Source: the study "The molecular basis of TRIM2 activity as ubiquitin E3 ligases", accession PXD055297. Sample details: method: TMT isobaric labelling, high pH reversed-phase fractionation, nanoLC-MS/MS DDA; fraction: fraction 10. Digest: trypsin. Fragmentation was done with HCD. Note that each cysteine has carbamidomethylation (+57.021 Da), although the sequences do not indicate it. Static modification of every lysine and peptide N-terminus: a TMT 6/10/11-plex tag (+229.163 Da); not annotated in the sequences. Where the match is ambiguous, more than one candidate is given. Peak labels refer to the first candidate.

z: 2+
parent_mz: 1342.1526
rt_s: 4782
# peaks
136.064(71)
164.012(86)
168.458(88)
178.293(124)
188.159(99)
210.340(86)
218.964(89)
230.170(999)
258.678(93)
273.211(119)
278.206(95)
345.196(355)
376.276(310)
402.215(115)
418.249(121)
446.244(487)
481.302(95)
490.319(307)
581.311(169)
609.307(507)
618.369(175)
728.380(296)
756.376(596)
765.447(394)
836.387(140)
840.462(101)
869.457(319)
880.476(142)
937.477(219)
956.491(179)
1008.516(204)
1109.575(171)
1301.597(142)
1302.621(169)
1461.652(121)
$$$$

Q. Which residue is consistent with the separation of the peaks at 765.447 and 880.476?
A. The distance between the peaks is 115.029, which fits the residue mass of aspartate (D), 115.027.

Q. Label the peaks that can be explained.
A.
230.17,intact tag
345.20,b1
376.28,y1
418.25,a2
446.24,b2
490.32,y2
581.31,a3
609.31,b3
618.37,y3
728.38,a4
756.38,b4
765.45,y4
869.46,b5
880.48,y5
956.49,b6
1008.52,y7
1109.58,y8
1301.60,b9
1461.65,b10

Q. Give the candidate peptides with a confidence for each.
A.
- DTYFLSSEECITAGDFQNK - 99%

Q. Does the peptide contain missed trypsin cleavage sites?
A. The peptide contains none.

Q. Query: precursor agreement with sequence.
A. Computed m/z 1342.1517, giving +0.7 ppm error.

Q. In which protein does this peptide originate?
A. Nuclear protein localization protein 4 homolog (NPLOC4, Q8TAT6, Homo sapiens), residues 332 to 350 (not unique: other genes encoding it, 1).